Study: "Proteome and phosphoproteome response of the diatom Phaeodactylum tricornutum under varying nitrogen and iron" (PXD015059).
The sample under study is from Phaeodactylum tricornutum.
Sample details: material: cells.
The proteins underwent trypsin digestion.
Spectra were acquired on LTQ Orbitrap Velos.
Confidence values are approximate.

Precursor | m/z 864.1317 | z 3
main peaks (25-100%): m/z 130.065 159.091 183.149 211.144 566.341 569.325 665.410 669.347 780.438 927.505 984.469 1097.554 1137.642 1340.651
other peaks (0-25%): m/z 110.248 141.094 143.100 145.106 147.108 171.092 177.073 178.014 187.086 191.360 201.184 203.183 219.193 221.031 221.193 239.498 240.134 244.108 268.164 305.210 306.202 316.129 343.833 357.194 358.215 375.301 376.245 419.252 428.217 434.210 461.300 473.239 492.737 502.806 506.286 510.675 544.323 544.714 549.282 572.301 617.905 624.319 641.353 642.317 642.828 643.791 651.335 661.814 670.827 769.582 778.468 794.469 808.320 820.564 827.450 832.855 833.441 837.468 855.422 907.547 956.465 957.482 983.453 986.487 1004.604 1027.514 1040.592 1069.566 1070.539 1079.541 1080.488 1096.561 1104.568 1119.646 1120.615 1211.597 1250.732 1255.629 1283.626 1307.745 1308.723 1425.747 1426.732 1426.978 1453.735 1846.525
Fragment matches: [(566.34, "y2"), (665.41, "y3"), (780.44, "y4"), (927.51, "y5"), (1040.59, "y6"), (1137.64, "y7"), (569.33, "y7 2+"), (1250.73, "y8"), (1307.75, "y9"), (419.25, "b1"), (506.29, "b2"), (669.35, "b3"), (855.42, "b4"), (984.47, "b5"), (1097.55, "b6"), (1283.63, "b7"), (1340.65, "b8"), (1453.74, "b9"), (1120.62, "y7-NH3"), (651.34, "b3-H2O"), (1079.54, "b6-H2O"), (641.35, "a3"), (1255.63, "a7"), (1425.75, "a9"), (183.15, "internal LP-CO"), (211.14, "internal LP"), (244.11, "internal WG"), (268.16, "internal GLP"), (316.13, "internal WE"), (473.24, "internal PLFD"), (572.30, "internal PLFDV"), (794.47, "internal FDVK(itraq8)"), (1004.60, "internal PLFDVK(itraq8)"), (159.09, "immonium W"), (305.21, "intact tag")]
Suggested sequence: (itraq8)-NSYWELWGLPLFDVK(itraq8)D (0.99)
Mods: an iTRAQ 8-plex tag on the N-terminus and an iTRAQ 8-plex tag on K15
Monoisotopic mass: 2589.3729 Da
Error: +0.1 ppm
Intensity explained: 74%
Bond coverage: 14 of 15
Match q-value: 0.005
Observed mass: 2589.373 Da